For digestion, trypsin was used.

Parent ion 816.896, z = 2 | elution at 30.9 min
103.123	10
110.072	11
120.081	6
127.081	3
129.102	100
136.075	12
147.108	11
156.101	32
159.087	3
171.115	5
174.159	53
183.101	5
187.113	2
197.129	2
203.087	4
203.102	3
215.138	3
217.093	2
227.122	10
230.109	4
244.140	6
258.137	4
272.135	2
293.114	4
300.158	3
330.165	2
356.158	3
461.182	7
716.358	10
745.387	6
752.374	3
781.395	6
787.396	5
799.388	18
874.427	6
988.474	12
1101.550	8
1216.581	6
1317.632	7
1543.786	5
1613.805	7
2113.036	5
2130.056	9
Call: AMITDINSAPSEIDR
Confidence in the match: very strong
Alternative assignments: none in contention
Calculated mass: 1631.7825 Da | Cleavages seen: 8 of 14 | Neutral mass: 1631.777 Da
Peak annotations: {"b2": 203.087, "y2-H2O": 272.135, "y6": 716.358, "y7": 787.396, "y8": 874.427, "y9": 988.474, "y10": 1101.550, "y11": 1216.581, "y12": 1317.632}